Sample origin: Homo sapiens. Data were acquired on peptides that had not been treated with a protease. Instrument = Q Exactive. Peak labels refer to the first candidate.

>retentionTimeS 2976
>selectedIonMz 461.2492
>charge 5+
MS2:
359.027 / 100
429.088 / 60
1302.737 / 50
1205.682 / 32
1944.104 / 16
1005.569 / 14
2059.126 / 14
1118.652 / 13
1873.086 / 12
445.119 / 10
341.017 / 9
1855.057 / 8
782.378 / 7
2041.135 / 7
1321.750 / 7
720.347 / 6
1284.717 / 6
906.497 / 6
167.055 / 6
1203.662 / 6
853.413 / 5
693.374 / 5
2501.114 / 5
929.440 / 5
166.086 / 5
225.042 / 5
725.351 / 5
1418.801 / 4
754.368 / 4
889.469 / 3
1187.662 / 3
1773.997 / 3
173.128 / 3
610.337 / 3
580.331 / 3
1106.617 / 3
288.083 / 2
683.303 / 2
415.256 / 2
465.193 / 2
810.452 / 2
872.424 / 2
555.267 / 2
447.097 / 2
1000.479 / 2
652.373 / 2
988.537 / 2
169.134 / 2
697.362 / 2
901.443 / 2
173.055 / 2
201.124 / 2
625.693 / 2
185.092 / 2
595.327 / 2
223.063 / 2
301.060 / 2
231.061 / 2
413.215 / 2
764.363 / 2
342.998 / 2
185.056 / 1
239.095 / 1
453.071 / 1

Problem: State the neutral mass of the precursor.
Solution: The expression (m/z − 1.00728) × 5 evaluates to 2301.210 Da.

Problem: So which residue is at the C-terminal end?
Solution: V, that is, valine.

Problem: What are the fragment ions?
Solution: 1302.74 y12 | 1205.68 y11 | 1944.10 y18 | 1005.57 y9 | 2059.13 y19 | 1118.65 y10 | 1873.09 y17 | 1855.06 y17-H2O | 2041.14 y19-H2O | 1284.72 y12-H2O | 906.50 y8 | 853.41 b9 | 693.37 y6 | 889.47 y8-NH3 | 1187.66 y11-H2O | 173.13 internal-SI-CO | 288.08 internal-GDD | 683.30 b7 | 810.45 y15^2 | 1000.48 b10 | 988.54 y9-NH3 | 173.06 internal-GD | 201.12 internal-SI | 185.09 internal-PS | 231.06 internal-DD

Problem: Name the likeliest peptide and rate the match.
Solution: AGDDAPRAVFPSIVGRPRHQGV (prob. 98%)